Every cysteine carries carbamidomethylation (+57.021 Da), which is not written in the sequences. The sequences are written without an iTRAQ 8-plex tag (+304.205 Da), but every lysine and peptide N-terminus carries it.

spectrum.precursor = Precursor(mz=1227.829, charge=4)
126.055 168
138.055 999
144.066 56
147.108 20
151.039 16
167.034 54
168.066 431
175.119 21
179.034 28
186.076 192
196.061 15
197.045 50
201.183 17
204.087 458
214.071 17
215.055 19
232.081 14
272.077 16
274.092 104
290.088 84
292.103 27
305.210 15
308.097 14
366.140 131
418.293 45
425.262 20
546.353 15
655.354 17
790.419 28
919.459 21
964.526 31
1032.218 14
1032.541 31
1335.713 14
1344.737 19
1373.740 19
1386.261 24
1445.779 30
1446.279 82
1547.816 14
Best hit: unassigned
Precursor neutral mass: 4907.287 Da

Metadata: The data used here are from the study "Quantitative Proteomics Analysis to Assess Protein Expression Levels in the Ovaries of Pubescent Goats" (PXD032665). The sample was obtained from Capra hircus. Recorded for this sample: strain: Anhui white goat; material: ovary; itraq mix: prepubertal and pubertal ovaries. Digestion of the proteins employed trypsin. Acquisition instrument: Q Exactive HF.